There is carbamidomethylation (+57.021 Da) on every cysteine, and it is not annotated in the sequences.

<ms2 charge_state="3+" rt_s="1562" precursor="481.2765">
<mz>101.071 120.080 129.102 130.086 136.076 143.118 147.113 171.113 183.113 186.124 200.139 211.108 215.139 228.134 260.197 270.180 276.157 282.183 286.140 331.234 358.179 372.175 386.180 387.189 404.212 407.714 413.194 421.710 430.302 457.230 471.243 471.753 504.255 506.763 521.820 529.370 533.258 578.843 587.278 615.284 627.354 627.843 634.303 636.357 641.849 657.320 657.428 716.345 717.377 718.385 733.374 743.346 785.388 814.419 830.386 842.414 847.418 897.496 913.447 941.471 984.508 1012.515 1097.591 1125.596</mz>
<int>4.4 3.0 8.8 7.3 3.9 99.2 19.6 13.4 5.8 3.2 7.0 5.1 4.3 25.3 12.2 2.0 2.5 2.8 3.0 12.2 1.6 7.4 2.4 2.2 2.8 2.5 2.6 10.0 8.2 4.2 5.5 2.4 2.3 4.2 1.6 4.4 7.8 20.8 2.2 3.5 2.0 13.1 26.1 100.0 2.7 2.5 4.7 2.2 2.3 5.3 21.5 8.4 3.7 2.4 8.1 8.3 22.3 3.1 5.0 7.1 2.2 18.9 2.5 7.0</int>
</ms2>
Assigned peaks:
mz,ion
147.113,y1 +K
260.197,y2 +I
331.234,y3 +A
430.302,y4 +V
529.370,y5 +V
657.428,y6 +Q
521.820,y9(2+) +RTQ
578.843,y10(2+) +N
636.357,y11(2+) +D
171.113,b2 +GI
286.140,b3 +D
785.388,b7
913.447,b8 +Q
457.230,b8(2+)
1012.515,b9 +V
506.763,b9(2+)
129.102,y1-H2O
130.086,y1-NH3
627.354,y11-H2O(2+)
627.843,y11-NH3(2+)
143.118,a2
200.139,int. QV-CO
228.134,int. QV
270.180,int. VVA
386.180,int. DNR
101.071,imm Q
Peptide matches:
1) GIDNRTQQVVAIK (99%)
Molecular formula: C61H108N20O20
Calculated mass: 1440.8049 Da
Backbone bonds with an ion: 9 of 12
Taxon: Homo sapiens
Order not shown by the fragments: G1-I2, R5-Q7

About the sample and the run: Species sampled: Homo sapiens. Enzymatic digestion was performed using trypsin. Fragmentation was done with HCD.